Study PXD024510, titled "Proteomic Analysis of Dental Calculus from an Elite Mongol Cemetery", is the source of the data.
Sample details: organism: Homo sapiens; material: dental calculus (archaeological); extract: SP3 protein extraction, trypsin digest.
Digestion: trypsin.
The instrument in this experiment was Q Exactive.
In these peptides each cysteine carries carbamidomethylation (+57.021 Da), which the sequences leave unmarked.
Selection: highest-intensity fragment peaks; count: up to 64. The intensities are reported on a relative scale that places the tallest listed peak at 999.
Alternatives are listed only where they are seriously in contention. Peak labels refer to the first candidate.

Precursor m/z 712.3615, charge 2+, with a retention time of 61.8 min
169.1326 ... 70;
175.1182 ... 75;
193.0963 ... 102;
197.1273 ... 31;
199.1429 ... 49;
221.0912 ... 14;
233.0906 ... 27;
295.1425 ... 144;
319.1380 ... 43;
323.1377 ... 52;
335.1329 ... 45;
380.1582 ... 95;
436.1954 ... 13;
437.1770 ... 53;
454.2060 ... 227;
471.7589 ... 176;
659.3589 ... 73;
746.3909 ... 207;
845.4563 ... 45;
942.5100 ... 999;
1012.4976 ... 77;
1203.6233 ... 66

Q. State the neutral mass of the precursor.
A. Using (m/z − 1.00728) × 2, the mass is 1422.708 Da.

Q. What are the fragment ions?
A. 175.1182 -> y1 +R, 659.3589 -> y5, 746.3909 -> y6 +S, 845.4563 -> y7 +V, 942.5100 -> y8 +P, 471.7589 -> y8 2+, 1203.6233 -> y11 +GGF, 221.0912 -> b2 +GY, 335.1329 -> b4 +GG, 193.0963 -> a2, 169.1326 -> int. PV-CO, 197.1273 -> int. PV

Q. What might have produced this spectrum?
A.
1. GYGGFPVSGQWLR (prob. 99%)

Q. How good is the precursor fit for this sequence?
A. Computed m/z 712.3595, giving +2.8 ppm error.

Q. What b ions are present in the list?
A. b2 and b4.